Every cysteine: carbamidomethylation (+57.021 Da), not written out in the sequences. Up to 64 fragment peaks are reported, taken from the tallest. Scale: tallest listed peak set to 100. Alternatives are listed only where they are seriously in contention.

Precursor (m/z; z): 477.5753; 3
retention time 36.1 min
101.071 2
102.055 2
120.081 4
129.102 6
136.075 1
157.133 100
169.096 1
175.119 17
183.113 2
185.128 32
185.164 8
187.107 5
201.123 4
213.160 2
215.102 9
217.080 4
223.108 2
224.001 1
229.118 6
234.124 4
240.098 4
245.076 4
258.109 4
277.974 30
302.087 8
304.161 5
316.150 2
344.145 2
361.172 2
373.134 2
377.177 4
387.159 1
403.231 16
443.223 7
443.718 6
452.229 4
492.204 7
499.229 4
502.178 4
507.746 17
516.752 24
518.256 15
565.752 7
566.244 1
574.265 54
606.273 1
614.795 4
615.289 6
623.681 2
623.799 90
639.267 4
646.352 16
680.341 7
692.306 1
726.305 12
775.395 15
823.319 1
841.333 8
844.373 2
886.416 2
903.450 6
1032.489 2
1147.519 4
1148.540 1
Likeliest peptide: ALVDEQEKDVER
Estimated probability: 0.99
Modifications: none
Chemical formula: C59H99N17O24
Error: -0.6 ppm
Matched intensity: 82%
Cleavages seen: 11 of 11
Observed mass: 1429.704 Da
Residues whose order the peaks leave open: none
Assigned peaks: y1 = 175.12, y2 = 304.16, y3 = 403.23, y4 = 518.26, y5 = 646.35, y6 = 775.40, y7 = 903.45, y7 2+ = 452.23, y8 = 1032.49, y8 2+ = 516.75, y9 = 1147.52, y9 2+ = 574.27, y10 2+ = 623.80, y11 2+ = 680.34, b2 = 185.13, y7-H2O 2+ = 443.22, y7-NH3 2+ = 443.72, y8-H2O 2+ = 507.75, y9-NH3 2+ = 565.75, y10-H2O 2+ = 614.80, y10-NH3 2+ = 615.29, a2 = 157.13, internal-LV-CO = 185.16, internal-VD-CO = 187.11, internal-VE-CO = 201.12, internal-LV = 213.16, internal-VD = 215.10, internal-DE-CO = 217.08, internal-VE = 229.12, internal-EQ-H2O = 240.10, internal-DE = 245.08, internal-EQ = 258.11, internal-VDE = 344.15, internal-DEQ = 373.13, internal-DEQE = 502.18, immonium Q = 101.07, immonium E = 102.06

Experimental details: Species: Arabidopsis thaliana. Atlas of the proteome and phosphoproteome of 30 tissues of Arabidopsis thaliana Col-0, with protein complex profiling by size-exclusion chromatography in leaf, flower and root, and a seed protein chase experiment with cycloheximide or MG132 over 8 to 24 h. Each sample was deeply fractionated offline, so runs are fractions of samples. Experimental condition: strain: Columbia-0; genotype: wild type. The digest was prepared with trypsin. Spectra were recorded on Q Exactive HF using HCD fragmentation.